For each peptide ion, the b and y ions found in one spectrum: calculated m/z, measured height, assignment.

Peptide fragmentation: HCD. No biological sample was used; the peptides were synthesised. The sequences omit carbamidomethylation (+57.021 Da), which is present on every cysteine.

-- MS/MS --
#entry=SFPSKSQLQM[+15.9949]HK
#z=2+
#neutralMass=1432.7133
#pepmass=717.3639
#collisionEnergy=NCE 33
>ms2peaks
  147.113 [6] y1
  235.108 [10] b2
  284.172 [7] y2
  431.207 [6] y3
  508.271 [12] y8^2
  551.787 [10] y9^2
  600.314 [100] y10^2
  672.350 [9] y5
  673.848 [6] y11^2
  800.408 [3] y6
  887.440 [28] y7
  1015.535 [6] y8
  1102.567 [10] y9
  1199.620 [18] y10

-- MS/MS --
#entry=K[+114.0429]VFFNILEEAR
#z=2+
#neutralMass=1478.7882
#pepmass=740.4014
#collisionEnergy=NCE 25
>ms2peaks
  175.119 [4] y1
  246.156 [7] y2
  342.214 [36] b2
  375.199 [7] y3
  489.282 [19] b3
  504.241 [9] y4
  617.325 [14] y5
  636.350 [8] b4
  730.409 [7] y6
  750.393 [4] b5
  844.452 [16] y7
  863.477 [8] b6
  976.561 [5] b7
  991.521 [31] y8
  1105.604 [4] b8
  1138.589 [100] y9
  1234.647 [3] b9
  1237.658 [7] y10
  1305.684 [2] b10

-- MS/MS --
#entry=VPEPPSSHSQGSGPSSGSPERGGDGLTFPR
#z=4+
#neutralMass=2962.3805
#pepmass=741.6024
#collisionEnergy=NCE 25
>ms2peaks
  197.128 [15] b2
  326.171 [15] b3
  572.948 [8] y17^3
  723.360 [4] y14^2
  847.729 [8] y26^3
  858.919 [8] y17^2
  880.080 [73] y27^3
  880.398 [100] b19^2
  887.429 [8] y18^2
  923.094 [15] y28^3
  955.445 [8] y29^3
  959.456 [8] y20^2

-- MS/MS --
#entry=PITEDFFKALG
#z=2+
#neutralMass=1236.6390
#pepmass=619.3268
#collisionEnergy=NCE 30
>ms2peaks
  189.123 [22] y2
  211.144 [100] b2
  268.166 [6] y5^2
  312.192 [26] b3
  388.255 [25] y4
  441.234 [12] b4
  489.750 [4] b8^2
  525.269 [42] b9^2
  535.324 [12] y5
  556.261 [20] b5
  581.811 [11] b10^2
  682.392 [10] y6
  703.330 [18] b6
  797.419 [15] y7
  850.398 [16] b7
  926.462 [10] y8
  978.493 [14] b8
  1027.510 [68] y9
  1049.530 [8] b9
  1140.594 [11] y10